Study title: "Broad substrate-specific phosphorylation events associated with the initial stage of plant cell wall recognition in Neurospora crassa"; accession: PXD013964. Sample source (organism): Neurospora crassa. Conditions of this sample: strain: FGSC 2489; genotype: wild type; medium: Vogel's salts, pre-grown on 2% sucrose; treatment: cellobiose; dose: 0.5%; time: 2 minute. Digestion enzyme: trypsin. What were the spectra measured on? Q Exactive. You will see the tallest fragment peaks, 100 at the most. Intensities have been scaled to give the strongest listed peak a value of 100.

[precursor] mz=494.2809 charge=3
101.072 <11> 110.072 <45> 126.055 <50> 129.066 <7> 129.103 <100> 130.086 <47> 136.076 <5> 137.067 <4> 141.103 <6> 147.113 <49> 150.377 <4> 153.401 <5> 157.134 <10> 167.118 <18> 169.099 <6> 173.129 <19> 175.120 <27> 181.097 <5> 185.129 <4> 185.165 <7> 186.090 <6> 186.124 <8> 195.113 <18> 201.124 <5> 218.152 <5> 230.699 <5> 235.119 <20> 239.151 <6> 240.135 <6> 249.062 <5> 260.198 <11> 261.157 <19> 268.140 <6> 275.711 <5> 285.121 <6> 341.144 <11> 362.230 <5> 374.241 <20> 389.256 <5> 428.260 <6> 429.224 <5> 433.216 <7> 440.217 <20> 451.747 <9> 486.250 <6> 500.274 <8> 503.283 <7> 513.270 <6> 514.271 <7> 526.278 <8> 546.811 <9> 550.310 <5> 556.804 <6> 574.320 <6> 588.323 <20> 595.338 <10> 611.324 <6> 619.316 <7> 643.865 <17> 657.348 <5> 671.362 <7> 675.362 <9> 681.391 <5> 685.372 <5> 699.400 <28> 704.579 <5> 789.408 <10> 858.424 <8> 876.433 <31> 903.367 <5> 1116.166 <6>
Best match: PPPPHQKPENVLK, 99%
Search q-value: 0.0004
From protein: Eukaryotic translation initiation factor 3 subunit A (eif3a, Q7RWT1)
Position in protein: 2-14
Measured neutral mass: 1479.821 Da
Residues whose order the peaks leave open: Q6-K7, P8-V11
Peak annotations: imm Q at 101.072 | imm H at 110.072 | y1-18 at 129.103 | y1-17 at 130.086 | y1 at 147.113 | a2 at 167.118 | b2 at 195.113 | y2 at 260.198 | internal PEN at 341.144 | internal PPPH at 429.224 | internal PENV at 440.217 | b5 at 526.278 | y9^2 at 546.811 | internal PPHQK at 588.323 | y10^2 at 595.338 | b11^2 at 611.324 | y11^2 at 643.865 | y6-18 at 681.391 | y6 at 699.400